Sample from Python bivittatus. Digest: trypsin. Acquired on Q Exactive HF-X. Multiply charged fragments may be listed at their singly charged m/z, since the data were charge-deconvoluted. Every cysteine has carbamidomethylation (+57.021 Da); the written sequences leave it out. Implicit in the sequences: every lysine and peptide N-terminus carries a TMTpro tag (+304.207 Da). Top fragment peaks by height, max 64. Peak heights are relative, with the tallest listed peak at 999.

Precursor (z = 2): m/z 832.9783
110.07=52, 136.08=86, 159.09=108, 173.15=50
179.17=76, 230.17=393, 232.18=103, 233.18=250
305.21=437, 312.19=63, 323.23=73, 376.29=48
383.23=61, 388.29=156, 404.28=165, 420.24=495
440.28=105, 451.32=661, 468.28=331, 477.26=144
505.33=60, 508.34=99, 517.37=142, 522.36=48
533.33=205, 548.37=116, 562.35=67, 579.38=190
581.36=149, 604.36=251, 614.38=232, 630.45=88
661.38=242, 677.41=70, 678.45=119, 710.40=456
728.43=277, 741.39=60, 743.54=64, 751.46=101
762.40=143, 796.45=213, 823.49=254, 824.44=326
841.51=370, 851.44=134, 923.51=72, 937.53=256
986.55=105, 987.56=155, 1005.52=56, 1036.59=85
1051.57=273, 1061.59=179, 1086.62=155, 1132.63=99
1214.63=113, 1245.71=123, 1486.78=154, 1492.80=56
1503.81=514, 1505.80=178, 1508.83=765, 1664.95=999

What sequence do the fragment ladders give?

The precursor has m/z 832.9783 and charge 2+, which gives a neutral mass of 1663.942 Da.

Start at 19.018 (water plus a proton) and follow the y series from the C-terminus:
y1 451.32: +432.30 = K(+304.21)
y2 614.38: +163.06 = Y
y3 728.43: +114.05 = N
y4 841.51: +113.08 = L/I
y6 1061.59: +220.08 = possibly G + Y
y7 1132.63: +71.04 = A
y8 1245.71: +113.08 = L/I
Remainder from the last y ion to MH+: 419.24 = D with the terminal +304.21

b ladder as read from the N-terminus, with a proton (1.007) as the base:
b1 420.24: +419.23 = D with the terminal +304.21
b2 533.33: +113.09 = L/I
b3 604.36: +71.03 = A
b4 661.38: +57.02 = G
b5 824.44: +163.06 = Y
b6 937.53: +113.09 = L/I
b7 1051.57: +114.04 = N
b8 1214.63: +163.06 = Y
Step from the last b ion to MH+ less water: 432.31 = K(+304.21)

Sequence matched: DLAGYLNYK (theoretical mass 1663.943 Da). These steps cannot tell L from I.

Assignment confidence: 99%
What each peak is:
451.32	y1
614.38	y2
728.43	y3
841.51	y4
1061.59	y6
1132.63	y7
1245.71	y8
420.24	b1
533.33	b2
604.36	b3
661.38	b4
824.44	b5
937.53	b6
1051.57	b7
1214.63	b8
987.56	y5-NH3
505.33	a2
796.45	a5
1664.95	p
136.08	Y immonium
305.21	tag ion